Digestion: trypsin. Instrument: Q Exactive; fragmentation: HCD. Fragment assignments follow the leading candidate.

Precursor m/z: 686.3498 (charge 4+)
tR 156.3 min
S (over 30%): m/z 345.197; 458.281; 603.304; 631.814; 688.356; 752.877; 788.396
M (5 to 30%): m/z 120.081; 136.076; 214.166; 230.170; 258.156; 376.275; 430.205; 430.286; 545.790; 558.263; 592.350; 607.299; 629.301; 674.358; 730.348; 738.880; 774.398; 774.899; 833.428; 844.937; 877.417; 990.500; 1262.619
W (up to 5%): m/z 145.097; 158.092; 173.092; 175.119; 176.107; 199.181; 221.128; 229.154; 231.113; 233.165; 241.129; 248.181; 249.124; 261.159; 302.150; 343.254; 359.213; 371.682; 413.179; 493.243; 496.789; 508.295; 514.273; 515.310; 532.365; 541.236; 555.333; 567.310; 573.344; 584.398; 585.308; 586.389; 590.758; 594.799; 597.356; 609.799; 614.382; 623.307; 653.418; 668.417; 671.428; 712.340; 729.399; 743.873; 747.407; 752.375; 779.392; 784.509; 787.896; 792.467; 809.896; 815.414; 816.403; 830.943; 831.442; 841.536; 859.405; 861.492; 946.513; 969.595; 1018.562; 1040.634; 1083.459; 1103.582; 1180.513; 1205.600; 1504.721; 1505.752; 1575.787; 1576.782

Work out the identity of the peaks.
ion	m/z
immonium F	120.081
immonium Y	136.076
int(TA-CO)	145.097
y1-NH3+	158.092
int(TA)	173.092
y1+	175.119
int(FT-CO)	221.128
tag ion	230.170
int(FT-H2O)	231.113
int(IF-CO)	233.165
int(FT)	249.124
y2-CH4SO+	258.156
int(IF)	261.159
b1+	359.213
y4-CH4SO+	430.205
b2+	515.310
b7++	545.790
y5-CH4SO+	558.263
a3+	586.389
b3-NH3+	597.356
b8++	603.304
b3+	614.382
b9-NH3++	623.307
y6-CH4SO+	629.301
b9++	631.814
b10++	688.356
y7-CH4SO+	730.348
b11-H2O++	743.873
b11++	752.877
b12-H2O++	779.392
b12++	788.396
b13++	844.937
y8-CH4SO+	877.417
y9-CH4SO+	990.500
y10-CH4SO+	1103.582
b8+	1205.600
b9+	1262.619
b12+	1575.787
b12+ 13C	1576.782

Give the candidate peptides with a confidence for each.
(+229.16)-ERVPYTDDGLEAIIFTAQGDM(+15.99)R [90%]

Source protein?
Replication factor C subunit 2 (RFC2, P35250), residues 209 to 230.

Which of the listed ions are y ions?
y1.